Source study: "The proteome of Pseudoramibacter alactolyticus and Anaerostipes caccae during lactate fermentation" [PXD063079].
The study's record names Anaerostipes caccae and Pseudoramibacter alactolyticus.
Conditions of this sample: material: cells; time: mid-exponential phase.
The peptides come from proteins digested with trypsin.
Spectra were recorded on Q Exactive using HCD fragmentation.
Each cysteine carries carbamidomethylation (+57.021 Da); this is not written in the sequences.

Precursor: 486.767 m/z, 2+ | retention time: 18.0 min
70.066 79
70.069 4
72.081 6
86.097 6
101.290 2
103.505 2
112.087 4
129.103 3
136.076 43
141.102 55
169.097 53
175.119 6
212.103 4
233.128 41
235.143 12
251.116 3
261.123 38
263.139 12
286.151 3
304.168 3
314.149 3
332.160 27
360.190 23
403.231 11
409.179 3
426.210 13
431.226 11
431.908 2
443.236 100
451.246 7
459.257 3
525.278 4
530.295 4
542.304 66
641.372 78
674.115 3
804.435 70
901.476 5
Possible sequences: {"APYVVPNGR": 0.99}
Mods: none
Chemical formula: C44H69N13O12
Theoretical neutral mass: 971.5189 Da
Matched intensity: 94%
Cleavages seen: 6 of 8
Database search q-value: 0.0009
Species: Pseudoramibacter alactolyticus
Marked peaks: imm(P) at 70.07, imm(V) at 72.08, imm(R-NH3) at 112.09, imm(Y) at 136.08, a2 at 141.10, b2 at 169.10, y1 at 175.12, internal PN at 212.10, internal PY-CO at 233.13, internal PY at 261.12, y5-NH3++ at 263.14, a3 at 304.17, b3-H2O at 314.15, b3 at 332.16, internal PYV at 360.19, a4 at 403.23, y4-NH3 at 426.21, b4 at 431.23, y4 at 443.24, y8++ at 451.25, internal PYVV at 459.26, y5-NH3 at 525.28, b5 at 530.30, y5 at 542.30, y6 at 641.37, y7 at 804.44